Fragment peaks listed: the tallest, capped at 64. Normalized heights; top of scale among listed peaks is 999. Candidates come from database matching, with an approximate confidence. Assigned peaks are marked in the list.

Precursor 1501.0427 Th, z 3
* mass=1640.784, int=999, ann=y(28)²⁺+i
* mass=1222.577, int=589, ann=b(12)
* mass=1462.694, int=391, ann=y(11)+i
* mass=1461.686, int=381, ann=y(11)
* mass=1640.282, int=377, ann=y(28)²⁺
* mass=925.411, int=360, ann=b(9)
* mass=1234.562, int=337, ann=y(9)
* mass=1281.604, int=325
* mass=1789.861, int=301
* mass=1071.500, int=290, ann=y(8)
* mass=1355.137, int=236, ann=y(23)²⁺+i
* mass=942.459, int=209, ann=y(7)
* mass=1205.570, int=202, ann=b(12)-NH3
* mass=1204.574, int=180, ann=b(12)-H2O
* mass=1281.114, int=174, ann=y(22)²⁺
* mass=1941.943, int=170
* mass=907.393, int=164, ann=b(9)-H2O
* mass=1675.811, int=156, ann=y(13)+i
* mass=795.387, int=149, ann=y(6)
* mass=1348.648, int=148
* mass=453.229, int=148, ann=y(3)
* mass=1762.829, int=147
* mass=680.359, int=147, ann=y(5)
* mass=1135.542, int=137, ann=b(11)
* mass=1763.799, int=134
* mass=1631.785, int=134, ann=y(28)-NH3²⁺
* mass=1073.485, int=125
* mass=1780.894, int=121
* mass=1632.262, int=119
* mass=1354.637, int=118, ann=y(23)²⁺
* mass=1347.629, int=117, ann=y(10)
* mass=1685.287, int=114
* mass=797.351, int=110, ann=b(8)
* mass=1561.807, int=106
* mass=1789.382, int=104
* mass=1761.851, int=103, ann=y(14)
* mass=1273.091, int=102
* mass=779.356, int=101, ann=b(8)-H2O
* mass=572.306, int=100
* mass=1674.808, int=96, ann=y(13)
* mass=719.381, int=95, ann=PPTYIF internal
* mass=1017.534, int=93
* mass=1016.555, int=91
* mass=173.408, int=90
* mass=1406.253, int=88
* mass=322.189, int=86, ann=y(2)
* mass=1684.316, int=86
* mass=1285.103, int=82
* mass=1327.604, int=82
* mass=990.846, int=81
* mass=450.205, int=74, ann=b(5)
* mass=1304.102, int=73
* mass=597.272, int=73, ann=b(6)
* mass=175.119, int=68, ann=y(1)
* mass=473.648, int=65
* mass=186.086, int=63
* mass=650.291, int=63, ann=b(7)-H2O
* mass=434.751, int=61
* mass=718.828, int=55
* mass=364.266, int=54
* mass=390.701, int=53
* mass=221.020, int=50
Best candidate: GGTAYFAEQPLSPPTYIFPLMSGANESNVNLYEFDNLMFR
Estimated confidence: firm
PTMs: none
Calculated mass: 4500.1083 Da
Share of listed intensity explained: 68%
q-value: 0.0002
Protein match: Oligopeptide-binding protein AppA (appA1, A0A0D8FR19)
Location: 43-82
Observed mass: 4500.106 Da
Order taken from the database: G1-Y5, A7-E8, P10-L11, P13-I17, P19-E26, N28-V29, N36-L37

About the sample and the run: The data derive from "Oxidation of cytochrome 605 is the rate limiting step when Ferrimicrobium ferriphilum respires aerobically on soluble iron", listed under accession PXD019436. The sample was sourced from Ferrimicrobium acidiphilum DSM 19497. Experimental condition: strain: DSM 19497; material: cells. Proteolysis was carried out with trypsin. MS instrument: Orbitrap Fusion | fragmentation: HCD.